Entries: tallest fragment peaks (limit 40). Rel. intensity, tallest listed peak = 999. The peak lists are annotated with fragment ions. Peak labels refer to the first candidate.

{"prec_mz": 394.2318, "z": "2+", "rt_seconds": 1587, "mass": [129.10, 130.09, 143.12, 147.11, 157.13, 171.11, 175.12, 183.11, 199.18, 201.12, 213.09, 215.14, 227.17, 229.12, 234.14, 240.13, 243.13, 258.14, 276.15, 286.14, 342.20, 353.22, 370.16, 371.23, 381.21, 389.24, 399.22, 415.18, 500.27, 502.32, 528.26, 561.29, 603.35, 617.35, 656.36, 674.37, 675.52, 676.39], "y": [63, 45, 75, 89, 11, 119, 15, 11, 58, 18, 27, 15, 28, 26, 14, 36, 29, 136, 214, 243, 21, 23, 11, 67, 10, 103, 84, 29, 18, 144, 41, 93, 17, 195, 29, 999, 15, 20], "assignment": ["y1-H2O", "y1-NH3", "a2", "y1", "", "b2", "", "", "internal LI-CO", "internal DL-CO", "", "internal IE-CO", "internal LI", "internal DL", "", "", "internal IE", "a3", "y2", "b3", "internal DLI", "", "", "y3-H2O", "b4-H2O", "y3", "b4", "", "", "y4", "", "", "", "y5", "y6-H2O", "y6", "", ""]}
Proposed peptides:
1) LGDLIEK (prob. 99%)
Elemental formula: C35H62N8O12 | Calculated monoisotopic mass: 786.4487 Da | Precursor mass error: +0.4 ppm | Cleavages seen: 6 of 6 | Protein match: SXP/RAL-2 family protein Ani s 5-like cation-binding domain-containing protein (srlf-7, Q18577) | Species: Caenorhabditis elegans | Precursor neutral mass: 786.449 Da

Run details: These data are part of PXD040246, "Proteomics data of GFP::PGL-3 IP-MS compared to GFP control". The sample material stems from Caenorhabditis elegans. Digestion enzyme: trypsin. Mass spectrometer Orbitrap Exploris 480, fragmentation HCD.